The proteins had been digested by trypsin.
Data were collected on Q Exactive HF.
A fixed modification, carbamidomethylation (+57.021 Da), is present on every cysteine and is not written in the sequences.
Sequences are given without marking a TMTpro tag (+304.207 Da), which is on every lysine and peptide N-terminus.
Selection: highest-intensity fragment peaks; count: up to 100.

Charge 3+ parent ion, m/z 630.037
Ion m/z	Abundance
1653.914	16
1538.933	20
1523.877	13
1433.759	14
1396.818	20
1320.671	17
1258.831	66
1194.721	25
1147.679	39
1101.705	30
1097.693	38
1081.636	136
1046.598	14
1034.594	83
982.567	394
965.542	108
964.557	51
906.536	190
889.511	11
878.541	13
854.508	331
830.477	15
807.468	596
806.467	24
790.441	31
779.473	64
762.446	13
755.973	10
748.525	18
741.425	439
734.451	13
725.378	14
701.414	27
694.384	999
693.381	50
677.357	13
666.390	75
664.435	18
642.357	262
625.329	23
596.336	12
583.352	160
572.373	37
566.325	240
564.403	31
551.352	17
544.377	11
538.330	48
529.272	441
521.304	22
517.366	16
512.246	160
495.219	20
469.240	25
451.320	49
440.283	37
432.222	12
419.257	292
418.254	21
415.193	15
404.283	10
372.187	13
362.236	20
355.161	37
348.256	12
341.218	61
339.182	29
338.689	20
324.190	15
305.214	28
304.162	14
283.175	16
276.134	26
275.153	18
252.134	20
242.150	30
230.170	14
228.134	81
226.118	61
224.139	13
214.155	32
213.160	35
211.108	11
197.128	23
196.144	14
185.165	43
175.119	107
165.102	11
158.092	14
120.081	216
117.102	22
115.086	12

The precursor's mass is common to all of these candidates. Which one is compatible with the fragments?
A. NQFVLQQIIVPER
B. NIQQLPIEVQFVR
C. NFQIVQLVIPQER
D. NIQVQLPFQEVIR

NFQIVQLVIPQER, labeled C. Series b and y, matched ions: 9 for A, 2 for B, 17 for C and 2 for D.

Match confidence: 99%
Assignments: {"imm(F)": 120.081, "y1-NH3": 158.092, "y1": 175.119, "IV-CO internal": 185.165, "IV internal": 213.160, "QI-CO internal": 214.155, "PQ internal": 226.118, "VQ internal": 228.134, "QI internal": 242.150, "FQ internal": 276.134, "y2": 304.162, "intact tag": 305.214, "QIV internal": 341.218, "PQE internal": 355.161, "y3-NH3": 415.193, "b1": 419.257, "y3": 432.222, "VQLV internal": 440.283, "y4-NH3": 512.246, "y4": 529.272, "a2": 538.330, "b2": 566.325, "y5-NH3": 625.329, "y5": 642.357, "a3": 666.390, "b3-NH3": 677.357, "b3": 694.384, "y6": 741.425, "a4": 779.473, "b4-NH3": 790.441, "b4": 807.468, "y7": 854.508, "a5": 878.541, "b5-NH3": 889.511, "b5": 906.536, "y8-H2O": 964.557, "y8-NH3": 965.542, "y8": 982.567, "b6": 1034.594, "y9": 1081.636, "b7": 1147.679, "y10": 1194.721}